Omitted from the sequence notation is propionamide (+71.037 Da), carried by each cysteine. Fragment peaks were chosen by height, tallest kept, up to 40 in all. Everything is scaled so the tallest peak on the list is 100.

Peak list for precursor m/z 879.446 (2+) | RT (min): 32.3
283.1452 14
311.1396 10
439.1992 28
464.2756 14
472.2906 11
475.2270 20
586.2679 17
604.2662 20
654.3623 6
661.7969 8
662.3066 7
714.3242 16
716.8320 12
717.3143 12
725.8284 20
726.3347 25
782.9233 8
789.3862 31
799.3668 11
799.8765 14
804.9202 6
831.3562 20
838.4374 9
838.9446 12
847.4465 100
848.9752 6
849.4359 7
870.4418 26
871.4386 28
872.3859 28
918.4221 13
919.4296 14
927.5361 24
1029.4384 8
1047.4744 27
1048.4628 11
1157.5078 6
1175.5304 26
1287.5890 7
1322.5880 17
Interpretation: EM[Oxidation]GTPLADTPTRPVTR
P(correct): 60%
Also possible: none found
Observed mass: 1756.877 Da
Fragment assignments:
464.2756	y8(2+)
472.2906	y4
831.3562	b8
847.4465	p-CH4SO(2+)
870.4418	p-H2O(2+)
927.5361	y8
1029.4384	b10

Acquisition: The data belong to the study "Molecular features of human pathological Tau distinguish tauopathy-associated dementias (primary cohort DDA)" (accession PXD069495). The sample is from Homo sapiens. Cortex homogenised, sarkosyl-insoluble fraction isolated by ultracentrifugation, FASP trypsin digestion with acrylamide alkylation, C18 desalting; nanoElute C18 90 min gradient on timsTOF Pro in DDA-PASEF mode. Experimental condition: material: cerebral cortex; clinical group: chronic traumatic encephalopathy; extract: sarkosyl-insoluble fraction. Enzyme used for proteolysis: trypsin. The mass spectrometer used for acquisition was timsTOF Pro.